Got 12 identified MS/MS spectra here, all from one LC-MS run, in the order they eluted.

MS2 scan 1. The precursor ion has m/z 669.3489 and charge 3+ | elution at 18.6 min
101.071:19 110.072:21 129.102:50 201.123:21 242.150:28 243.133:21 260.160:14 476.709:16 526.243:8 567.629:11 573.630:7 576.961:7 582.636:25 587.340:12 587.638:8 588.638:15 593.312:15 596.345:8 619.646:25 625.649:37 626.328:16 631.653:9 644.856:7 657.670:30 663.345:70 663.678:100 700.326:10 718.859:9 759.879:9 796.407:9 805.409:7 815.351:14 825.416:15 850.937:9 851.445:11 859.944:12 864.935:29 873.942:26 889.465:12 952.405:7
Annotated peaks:
260.160 y2 +QL
700.326 y6
815.351 y7 +D
952.405 y8 +H
476.709 y8++
526.243 y9++ +V
718.859 y12++ +KKE
825.416 y14++ +NV
889.465 y15++ +K
593.312 y15+++
596.345 b10++
805.409 b14++
873.942 b15++ +H
242.150 y2-H2O
243.133 y2-NH3
759.879 y13-NH3++
587.340 b10-H2O++
644.856 b11-H2O++
796.407 b14-H2O++
864.935 b15-H2O++
201.123 a2
663.345 prec-H2O+++
663.678 prec-NH3+++
101.071 Q immonium
110.072 H immonium
Peptide matches:
#1 EVKNVKKEVHDSESHQL	near certain
PTMs: none
Elemental formula: C85H140N26O30
Precursor error: +1.0 ppm
Matched intensity: 65%
Measured neutral mass: 2005.025 Da

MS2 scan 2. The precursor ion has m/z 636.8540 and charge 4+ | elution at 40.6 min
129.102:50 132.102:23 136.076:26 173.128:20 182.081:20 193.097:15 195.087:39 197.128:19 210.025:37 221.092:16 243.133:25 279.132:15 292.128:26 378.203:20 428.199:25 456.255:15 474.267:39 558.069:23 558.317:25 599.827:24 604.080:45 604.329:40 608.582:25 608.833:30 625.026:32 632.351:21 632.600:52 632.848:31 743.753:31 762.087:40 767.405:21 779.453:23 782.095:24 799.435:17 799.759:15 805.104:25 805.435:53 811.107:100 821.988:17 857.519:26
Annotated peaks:
132.102 y1 +L
779.453 y13++
743.753 y18+++
558.069 y18++++
782.095 y19+++ +D
811.107 y20+++ +S
608.582 y20++++
762.087 b19+++
805.104 b20+++ +E
243.133 y2-H2O
173.128 a2
632.351 prec-H2O++++
632.600 prec-NH3++++
558.317 y18++++ isotope
608.833 y20++++ isotope
632.848 prec-NH3++++ isotope
805.435 b20+++ isotope
Peptide matches:
#1 ISDIRNC[Carbamidomethyl]KSKEAEIKRINKEL	very likely
PTMs: carbamidomethylation on C7
Elemental formula: C107H190N34O35S
Precursor error: +0.6 ppm
Matched intensity: 49%
Measured neutral mass: 2543.387 Da

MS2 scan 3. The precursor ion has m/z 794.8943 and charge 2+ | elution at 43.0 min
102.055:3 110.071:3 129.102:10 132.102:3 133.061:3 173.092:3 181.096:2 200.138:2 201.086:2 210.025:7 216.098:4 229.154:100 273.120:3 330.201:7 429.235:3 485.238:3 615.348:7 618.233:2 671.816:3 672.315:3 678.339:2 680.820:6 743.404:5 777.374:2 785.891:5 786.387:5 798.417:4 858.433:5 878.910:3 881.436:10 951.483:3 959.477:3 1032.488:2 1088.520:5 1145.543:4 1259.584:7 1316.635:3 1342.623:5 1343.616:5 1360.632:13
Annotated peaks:
132.102 y1 +L
229.154 y2 +P
330.201 y3 +T
200.138 b2 +KA
615.348 b6
743.404 b7 +Q
858.433 b8 +D
959.477 b9 +T
1088.520 b10 +E
1145.543 b11 +G
1259.584 b12 +N
1360.632 b13 +T
680.820 b13++
485.238 b5-NH3
1342.623 b13-H2O
1343.616 b13-NH3
671.816 b13-H2O++
785.891 prec-H2O++
786.387 prec-NH3++
216.098 int TN
273.120 int GNT
102.055 E immonium
672.315 b13-H2O++ isotope
Peptide matches:
#1 KASTNIQDTEGNTPL	near certain
PTMs: none
Elemental formula: C65H109N19O27
Precursor error: +0.0 ppm
Matched intensity: 76%
Measured neutral mass: 1587.774 Da

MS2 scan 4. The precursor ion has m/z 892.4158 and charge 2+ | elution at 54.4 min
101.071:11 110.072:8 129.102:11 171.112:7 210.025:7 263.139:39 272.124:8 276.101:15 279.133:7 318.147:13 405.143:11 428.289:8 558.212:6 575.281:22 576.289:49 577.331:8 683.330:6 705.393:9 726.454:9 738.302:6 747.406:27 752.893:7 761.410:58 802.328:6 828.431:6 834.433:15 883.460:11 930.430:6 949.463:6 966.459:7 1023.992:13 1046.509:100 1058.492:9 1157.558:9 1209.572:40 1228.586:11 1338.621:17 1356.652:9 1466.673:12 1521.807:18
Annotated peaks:
577.331 y5
705.393 y6 +Q
834.433 y7 +E
949.463 y8 +D
1046.509 y9 +P
1209.572 y10 +Y
1338.621 y11 +E
1466.673 y12 +Q
171.112 b2 +GL
318.147 b3 +M[Oxidation]
738.302 b6 +QEY
558.212 b5-NH3
405.143 int M[Oxidation]QE
101.071 Q immonium
Peptide matches:
#1 GLM[Oxidation]QEYPDEQTSRTL	very likely
PTMs: oxidation on M3
Elemental formula: C74H118N20O29S
Precursor error: +4.3 ppm
Matched intensity: 40%
Measured neutral mass: 1782.817 Da

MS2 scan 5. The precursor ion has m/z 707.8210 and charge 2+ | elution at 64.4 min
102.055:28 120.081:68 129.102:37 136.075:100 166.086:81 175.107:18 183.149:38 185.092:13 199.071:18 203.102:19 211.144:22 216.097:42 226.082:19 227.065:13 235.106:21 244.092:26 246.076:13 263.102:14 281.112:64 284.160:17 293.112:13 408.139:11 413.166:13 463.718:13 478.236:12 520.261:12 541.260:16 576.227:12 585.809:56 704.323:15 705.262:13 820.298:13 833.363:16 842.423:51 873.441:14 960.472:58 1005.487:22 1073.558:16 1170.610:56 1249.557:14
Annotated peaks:
166.086 y1 +F
281.112 y2 +D
203.102 b2 +TT
842.423 b8
1005.487 b9 +Y
1249.557 b11 +ED
263.102 y2-H2O
185.092 b2-H2O
284.160 b3-H2O
175.107 a2
235.106 int AY
293.112 int YE
408.139 int YED
413.166 int PEDA
576.227 int PEDAY
102.055 E immonium
120.081 F immonium
136.075 Y immonium
Peptide matches:
#1 TTVKPEDAYEDF	very likely
PTMs: none
Elemental formula: C63H91N13O24
Precursor error: -1.8 ppm
Matched intensity: 52%
Measured neutral mass: 1413.627 Da

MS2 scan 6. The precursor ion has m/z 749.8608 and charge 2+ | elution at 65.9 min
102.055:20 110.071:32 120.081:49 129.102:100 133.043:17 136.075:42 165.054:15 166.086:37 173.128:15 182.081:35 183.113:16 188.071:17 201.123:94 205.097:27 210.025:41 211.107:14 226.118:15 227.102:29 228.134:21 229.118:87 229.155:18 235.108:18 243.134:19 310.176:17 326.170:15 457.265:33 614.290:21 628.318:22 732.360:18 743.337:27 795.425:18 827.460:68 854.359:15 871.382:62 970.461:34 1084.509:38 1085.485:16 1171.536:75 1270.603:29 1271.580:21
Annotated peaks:
166.086 y1 +F
614.290 y4 +YRE
743.337 y5 +E
871.382 y6 +Q
970.461 y7 +V
1084.509 y8 +N
1171.536 y9 +S
1270.603 y10 +V
229.118 b2 +EV
854.359 y6-NH3
211.107 b2-H2O
310.176 b3-H2O
102.055 a1
201.123 a2
228.134 int VQ
120.081 F immonium
136.075 Y immonium
Peptide matches:
#1 EVVSNVQEYREF	near certain
PTMs: none
Elemental formula: C66H99N17O23
Precursor error: -2.0 ppm
Matched intensity: 52%
Measured neutral mass: 1497.707 Da

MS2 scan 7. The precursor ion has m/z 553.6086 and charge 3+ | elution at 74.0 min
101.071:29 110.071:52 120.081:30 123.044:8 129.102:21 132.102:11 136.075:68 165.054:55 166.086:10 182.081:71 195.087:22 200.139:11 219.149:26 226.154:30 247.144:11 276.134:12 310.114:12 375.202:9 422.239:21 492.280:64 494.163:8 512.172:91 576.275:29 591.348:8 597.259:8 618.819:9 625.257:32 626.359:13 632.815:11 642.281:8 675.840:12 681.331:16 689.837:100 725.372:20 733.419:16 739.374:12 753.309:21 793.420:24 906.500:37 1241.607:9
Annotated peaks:
182.081 y1 +Y
793.420 y6
906.500 y7 +L
195.087 b2 +HG
310.114 b3 +D
512.172 b5 +SD
625.257 b6 +L
753.309 b7 +Q
576.275 b10++ +LER
632.815 b11++ +I
689.837 b12++ +N
739.374 b13++ +V
494.163 b5-H2O
681.331 b12-NH3++
597.259 a6
101.071 Q immonium
110.071 H immonium
136.075 Y immonium
Peptide matches:
#1 HGDSDLQLERINVY	near certain
PTMs: none
Elemental formula: C71H111N21O25
Precursor error: -1.2 ppm
Matched intensity: 61%
Measured neutral mass: 1657.804 Da

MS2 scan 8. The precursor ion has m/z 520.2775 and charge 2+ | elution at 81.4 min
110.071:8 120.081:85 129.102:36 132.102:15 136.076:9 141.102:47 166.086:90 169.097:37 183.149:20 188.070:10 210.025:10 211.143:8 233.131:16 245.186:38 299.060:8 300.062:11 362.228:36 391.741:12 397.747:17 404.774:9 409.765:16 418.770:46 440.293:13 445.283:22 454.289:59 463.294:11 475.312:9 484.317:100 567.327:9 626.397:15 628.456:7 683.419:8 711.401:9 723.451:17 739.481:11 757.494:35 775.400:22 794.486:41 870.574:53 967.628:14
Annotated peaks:
166.086 y1 +F
775.400 b7
711.401 b7-CH4SO
233.131 a2
120.081 F immonium
Peptide matches:
#1 M[Oxidation]LDKLTGVF	very likely
PTMs: oxidation on M1
Elemental formula: C47H78N10O14S
Precursor error: -1.5 ppm
Matched intensity: 21%
Measured neutral mass: 1038.540 Da

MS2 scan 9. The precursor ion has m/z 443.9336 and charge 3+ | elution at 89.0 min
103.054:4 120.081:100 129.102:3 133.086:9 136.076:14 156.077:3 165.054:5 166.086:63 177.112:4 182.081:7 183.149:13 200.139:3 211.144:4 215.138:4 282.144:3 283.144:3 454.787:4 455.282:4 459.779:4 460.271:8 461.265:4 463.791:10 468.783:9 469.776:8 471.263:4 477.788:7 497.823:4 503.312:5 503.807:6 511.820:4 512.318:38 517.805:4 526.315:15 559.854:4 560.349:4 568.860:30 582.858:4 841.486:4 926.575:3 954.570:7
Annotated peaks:
166.086 y1 +F
841.486 b7
954.570 b8 +L
477.788 b8++
526.315 b9++ +P
582.858 b10++ +I
468.783 b8-H2O++
517.805 b9-NH3++
215.138 a2
926.575 a8
183.149 int LP-CO
211.144 int LP
120.081 F immonium
Peptide matches:
#1 EIRVKTNLPIF	very likely
PTMs: none
Elemental formula: C62H104N16O16
Precursor error: -2.0 ppm
Matched intensity: 55%
Measured neutral mass: 1328.779 Da

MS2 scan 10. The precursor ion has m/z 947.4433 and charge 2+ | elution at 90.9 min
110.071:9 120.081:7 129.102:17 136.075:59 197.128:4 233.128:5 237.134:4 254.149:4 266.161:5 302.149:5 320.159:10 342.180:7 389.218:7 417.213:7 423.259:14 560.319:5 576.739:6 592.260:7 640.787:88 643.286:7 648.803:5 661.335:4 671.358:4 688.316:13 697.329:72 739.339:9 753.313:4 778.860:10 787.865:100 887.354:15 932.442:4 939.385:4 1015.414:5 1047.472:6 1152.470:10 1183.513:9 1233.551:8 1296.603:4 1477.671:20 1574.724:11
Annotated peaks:
423.259 y3 +KLY
560.319 y4 +H
932.442 y7 +EDQ
1047.472 y8 +D
1233.551 y9 +W
1477.671 y11 +PF
739.339 y11++
1574.724 y12 +P
787.865 y12++
320.159 b3 +VGY
417.213 b4 +P
661.335 b6 +PF
778.860 y12-H2O++
302.149 b3-H2O
129.102 a2
389.218 a4
266.161 int HK
342.180 int PPF
643.286 int PPFWD
110.071 H immonium
120.081 F immonium
136.075 Y immonium
Peptide matches:
#1 VGYPPFWDEDQHKLY	near certain
PTMs: none
Elemental formula: C91H120N20O25
Precursor error: -0.7 ppm
Matched intensity: 56%
Measured neutral mass: 1892.872 Da

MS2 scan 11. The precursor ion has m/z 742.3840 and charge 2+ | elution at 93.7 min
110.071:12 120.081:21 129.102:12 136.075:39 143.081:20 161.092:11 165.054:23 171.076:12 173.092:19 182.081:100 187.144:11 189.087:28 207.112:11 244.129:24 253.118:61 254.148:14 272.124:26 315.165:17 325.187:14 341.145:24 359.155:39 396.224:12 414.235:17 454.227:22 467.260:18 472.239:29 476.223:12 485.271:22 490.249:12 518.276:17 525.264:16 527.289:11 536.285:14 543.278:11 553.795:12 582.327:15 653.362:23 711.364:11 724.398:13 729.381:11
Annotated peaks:
182.081 y1 +Y
253.118 y2 +A
189.087 b2 +ST
490.249 b5 +TSI
171.076 b2-H2O
272.124 b3-H2O
359.155 b4-H2O
472.239 b5-H2O
543.278 b6-H2O
729.381 b8-H2O
161.092 a2
143.081 int AA
173.092 int TA
244.129 int TAA
315.165 int SVAG
136.075 Y immonium
Peptide matches:
#1 STTSIASVAGLTAAAY	very likely
PTMs: none
Elemental formula: C64H106N16O24
Precursor error: -2.1 ppm
Matched intensity: 55%
Measured neutral mass: 1482.753 Da

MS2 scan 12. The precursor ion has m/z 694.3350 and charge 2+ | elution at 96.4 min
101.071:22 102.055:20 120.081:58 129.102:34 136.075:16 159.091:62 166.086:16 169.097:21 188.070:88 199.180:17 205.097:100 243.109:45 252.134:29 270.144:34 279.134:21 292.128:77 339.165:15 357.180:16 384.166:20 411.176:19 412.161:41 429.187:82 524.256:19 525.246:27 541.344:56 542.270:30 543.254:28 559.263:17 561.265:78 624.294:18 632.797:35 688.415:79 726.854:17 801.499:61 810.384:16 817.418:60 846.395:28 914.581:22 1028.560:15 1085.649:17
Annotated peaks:
205.097 y1 +W
292.128 y2 +S
561.265 y5 +PAT
846.395 y8 +PST
243.109 b2 +QN
429.187 b3 +W
542.270 b4 +L
543.254 y5-H2O
411.176 b3-H2O
412.161 b3-NH3
524.256 b4-H2O
525.246 b4-NH3
101.071 a1
169.097 int PA
252.134 int TPA-H2O
270.144 int TPA
159.091 W immonium
Peptide matches:
#1 QNWLPSTPATSW	near certain
PTMs: none
Elemental formula: C64H90N16O19
Precursor error: -1.0 ppm
Matched intensity: 50%
Measured neutral mass: 1386.655 Da

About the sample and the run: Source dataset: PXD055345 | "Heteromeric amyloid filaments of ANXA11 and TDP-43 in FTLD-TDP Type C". organism=Homo sapiens. Conditions of this sample: material: prefrontal cortex, sarkosyl-insoluble filament extract; clinical group: FTLD-TDP type C; extract: sarkosyl-insoluble, chymotrypsin digest; fraction: 1. The proteins were cleaved with chymotrypsin. Spectra were recorded on Q Exactive Plus using HCD fragmentation.